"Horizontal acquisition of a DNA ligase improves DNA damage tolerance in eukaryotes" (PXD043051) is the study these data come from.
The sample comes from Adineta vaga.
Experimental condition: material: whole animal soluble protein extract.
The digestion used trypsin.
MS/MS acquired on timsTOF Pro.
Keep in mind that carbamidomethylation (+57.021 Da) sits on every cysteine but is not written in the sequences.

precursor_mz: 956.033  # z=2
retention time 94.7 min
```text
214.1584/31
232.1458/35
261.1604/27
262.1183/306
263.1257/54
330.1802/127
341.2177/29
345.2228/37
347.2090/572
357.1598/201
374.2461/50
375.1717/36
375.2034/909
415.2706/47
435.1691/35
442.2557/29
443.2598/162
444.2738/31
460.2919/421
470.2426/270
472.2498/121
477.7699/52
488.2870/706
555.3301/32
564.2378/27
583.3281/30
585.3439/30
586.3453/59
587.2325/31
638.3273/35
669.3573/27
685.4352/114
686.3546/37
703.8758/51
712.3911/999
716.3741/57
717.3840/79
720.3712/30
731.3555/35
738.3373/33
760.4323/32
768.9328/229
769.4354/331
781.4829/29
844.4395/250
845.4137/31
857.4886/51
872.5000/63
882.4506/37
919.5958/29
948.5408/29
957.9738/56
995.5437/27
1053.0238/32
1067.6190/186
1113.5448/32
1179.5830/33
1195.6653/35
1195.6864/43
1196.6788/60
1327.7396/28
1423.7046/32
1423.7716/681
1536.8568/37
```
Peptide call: GGFIIPMQIPGDNLIIGR
Confidence in the match: 99%
Also possible: -
Modified residues: none | Chemical formula: C87H143N23O23S | Intensity explained: 79% | Bond coverage: 10 of 17 | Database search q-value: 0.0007 | Precursor neutral mass: 1910.051 Da | Order not shown by the fragments: G1-F3, G11-D12, N13-I15, I16-R18
Peak labels:
m/z 261.1604: FI internal
m/z 262.1183: b3
m/z 341.2177: NLI internal
m/z 345.2228: y3
m/z 347.2090: a4
m/z 357.1598: PMQ internal
m/z 374.2461: FII internal
m/z 375.2034: b4
m/z 460.2919: a5
m/z 470.2426: IPMQ internal
m/z 477.7699: y9^2
m/z 488.2870: b5
m/z 585.3439: b6
m/z 685.4352: y6
m/z 703.8758: y13-NH3^2
m/z 712.3911: y13^2
m/z 716.3741: b7
m/z 768.9328: y14^2
m/z 769.4354: y14^2 M+1
m/z 844.4395: b8
m/z 857.4886: y8
m/z 1067.6190: y10
m/z 1195.6864: y11
m/z 1423.7716: y13
m/z 1536.8568: y14